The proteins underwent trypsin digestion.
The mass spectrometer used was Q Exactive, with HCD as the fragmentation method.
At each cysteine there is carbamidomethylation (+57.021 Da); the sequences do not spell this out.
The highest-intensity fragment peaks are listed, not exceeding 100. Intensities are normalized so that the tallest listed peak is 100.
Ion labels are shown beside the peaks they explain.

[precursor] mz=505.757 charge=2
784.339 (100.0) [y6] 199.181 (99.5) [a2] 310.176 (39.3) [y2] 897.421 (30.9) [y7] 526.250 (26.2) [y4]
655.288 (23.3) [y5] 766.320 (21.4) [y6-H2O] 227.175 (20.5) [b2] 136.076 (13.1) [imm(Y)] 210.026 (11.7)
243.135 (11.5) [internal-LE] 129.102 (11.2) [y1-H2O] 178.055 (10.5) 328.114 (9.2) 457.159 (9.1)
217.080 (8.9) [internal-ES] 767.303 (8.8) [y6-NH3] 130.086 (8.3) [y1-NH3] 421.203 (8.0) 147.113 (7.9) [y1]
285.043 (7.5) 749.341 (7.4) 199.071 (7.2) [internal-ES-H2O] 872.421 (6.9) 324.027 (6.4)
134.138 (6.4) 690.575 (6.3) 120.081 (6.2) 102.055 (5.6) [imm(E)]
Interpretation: LLEESEYK 99%
Share of listed intensity explained: 82%; Cleavages seen: 6 of 7; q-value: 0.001; Measured neutral mass: 1009.499 Da; Residues the ladder does not order: S5-E6